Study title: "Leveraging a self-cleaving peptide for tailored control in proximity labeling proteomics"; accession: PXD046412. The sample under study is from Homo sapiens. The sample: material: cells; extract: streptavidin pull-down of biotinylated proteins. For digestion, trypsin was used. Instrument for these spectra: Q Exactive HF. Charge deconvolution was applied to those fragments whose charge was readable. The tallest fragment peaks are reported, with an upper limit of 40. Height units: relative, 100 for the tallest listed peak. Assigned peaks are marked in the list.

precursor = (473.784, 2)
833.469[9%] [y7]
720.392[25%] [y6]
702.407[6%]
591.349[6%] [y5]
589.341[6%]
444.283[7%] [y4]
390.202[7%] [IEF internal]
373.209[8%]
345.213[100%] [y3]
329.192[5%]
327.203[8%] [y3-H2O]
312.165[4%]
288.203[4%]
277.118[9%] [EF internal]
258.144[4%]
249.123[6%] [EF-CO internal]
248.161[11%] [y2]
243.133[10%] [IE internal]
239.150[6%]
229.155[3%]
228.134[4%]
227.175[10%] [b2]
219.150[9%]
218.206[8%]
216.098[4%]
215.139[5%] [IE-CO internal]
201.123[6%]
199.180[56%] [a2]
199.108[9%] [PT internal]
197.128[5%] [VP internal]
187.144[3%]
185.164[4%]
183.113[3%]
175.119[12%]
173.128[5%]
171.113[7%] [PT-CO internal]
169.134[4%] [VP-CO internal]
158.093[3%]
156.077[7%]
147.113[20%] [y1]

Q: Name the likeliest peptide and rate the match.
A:
  IIEFVPTK	0.99

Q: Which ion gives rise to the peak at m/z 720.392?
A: That peak, m/z 720.392, is y6: the last 6 residues (EFVPTK), charge 1+.

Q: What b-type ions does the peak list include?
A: b2.

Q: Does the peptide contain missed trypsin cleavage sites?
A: None were missed.